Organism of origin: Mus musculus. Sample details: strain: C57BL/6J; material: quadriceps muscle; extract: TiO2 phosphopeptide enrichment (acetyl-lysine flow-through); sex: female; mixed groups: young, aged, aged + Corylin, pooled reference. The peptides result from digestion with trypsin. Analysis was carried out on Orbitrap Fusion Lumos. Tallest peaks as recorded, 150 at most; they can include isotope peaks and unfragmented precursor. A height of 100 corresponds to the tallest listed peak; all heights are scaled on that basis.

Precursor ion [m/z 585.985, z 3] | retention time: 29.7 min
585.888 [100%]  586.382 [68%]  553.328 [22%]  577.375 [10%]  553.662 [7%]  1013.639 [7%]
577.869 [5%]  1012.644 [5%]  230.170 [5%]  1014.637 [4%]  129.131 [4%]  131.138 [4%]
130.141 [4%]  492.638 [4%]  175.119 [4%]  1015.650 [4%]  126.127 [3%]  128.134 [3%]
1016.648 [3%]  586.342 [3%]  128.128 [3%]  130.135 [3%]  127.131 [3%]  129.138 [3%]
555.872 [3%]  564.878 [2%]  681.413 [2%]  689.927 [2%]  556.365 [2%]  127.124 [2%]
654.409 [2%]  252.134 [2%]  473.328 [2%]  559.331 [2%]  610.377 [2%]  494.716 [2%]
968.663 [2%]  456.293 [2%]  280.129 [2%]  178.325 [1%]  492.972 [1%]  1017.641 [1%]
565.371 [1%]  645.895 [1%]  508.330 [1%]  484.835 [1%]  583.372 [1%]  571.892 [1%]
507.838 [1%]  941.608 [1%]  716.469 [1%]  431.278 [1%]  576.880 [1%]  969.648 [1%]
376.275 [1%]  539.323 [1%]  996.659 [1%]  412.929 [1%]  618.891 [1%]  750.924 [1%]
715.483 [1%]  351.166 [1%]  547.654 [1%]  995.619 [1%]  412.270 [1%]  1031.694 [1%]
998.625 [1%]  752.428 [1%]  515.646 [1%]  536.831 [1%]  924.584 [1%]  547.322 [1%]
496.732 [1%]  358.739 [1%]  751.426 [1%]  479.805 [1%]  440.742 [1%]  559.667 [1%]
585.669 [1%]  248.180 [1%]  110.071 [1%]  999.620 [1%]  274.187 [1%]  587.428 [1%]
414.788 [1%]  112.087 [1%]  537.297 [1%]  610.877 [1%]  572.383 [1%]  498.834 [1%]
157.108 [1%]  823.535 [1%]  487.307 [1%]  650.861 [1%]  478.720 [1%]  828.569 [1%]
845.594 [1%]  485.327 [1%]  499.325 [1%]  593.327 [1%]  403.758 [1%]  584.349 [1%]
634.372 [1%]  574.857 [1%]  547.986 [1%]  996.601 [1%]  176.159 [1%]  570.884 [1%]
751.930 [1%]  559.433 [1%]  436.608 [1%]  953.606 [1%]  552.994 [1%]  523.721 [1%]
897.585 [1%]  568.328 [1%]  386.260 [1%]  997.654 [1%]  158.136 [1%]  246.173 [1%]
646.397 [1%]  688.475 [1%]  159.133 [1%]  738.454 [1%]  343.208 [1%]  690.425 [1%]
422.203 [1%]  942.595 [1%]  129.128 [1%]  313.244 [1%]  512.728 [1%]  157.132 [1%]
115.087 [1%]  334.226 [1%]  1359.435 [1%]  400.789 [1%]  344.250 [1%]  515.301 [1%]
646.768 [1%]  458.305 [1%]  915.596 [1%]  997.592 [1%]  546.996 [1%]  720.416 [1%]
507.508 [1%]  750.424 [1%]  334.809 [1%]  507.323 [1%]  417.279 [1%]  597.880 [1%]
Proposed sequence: (+42.01)-AS(+79.97)PAAASVRPPRPK(+229.16) (99%)
Modified residues: acetylation on the N-terminus, phosphorylation on S2 and a TMT 6/10/11-plex tag on K14 | Formula: C71[13C]4H128N22[15N]O23P | Theoretical neutral mass: 1754.9396 Da | Explained intensity: 25% | Bond coverage: 8 of 13 | Species: Mus musculus | Residues the ladder does not order: A1-S2, S7-R9, P10-R12
Ion assignments: R-NH3 immonium = 112.087; tag reporter = 126.127; tag reporter = 127.124; tag reporter = 127.131; tag reporter = 128.128; tag reporter = 128.134; tag reporter = 129.128; tag reporter = 129.131; tag reporter = 129.138; tag reporter = 130.135; tag reporter = 130.141; tag reporter = 131.138; intact tag = 230.170; b3-H3PO4 = 280.129; int(SVR) = 343.208; b4-H3PO4 = 351.166; y1 = 376.275; y5-NH3++ = 403.758; y5++ = 412.270; b5-H3PO4 = 422.203; y2 = 473.328; y12+++ = 492.638; y12+++ isotope = 492.972; prec-H3PO4+++ = 553.328; prec-H3PO4+++ isotope = 553.662; y8-NH3++ = 574.857; y8++ = 583.372; b12-H3PO4++ = 593.327; y9-NH3++ = 610.377; y9-NH3++ isotope = 610.877; y9++ = 618.891; y10-NH3++ = 645.895; y10-NH3++ isotope = 646.397; y10++ = 654.409; y11-NH3++ = 681.413; y11++ = 689.927; y11++ isotope = 690.425; y12++ = 738.454; y5 = 823.535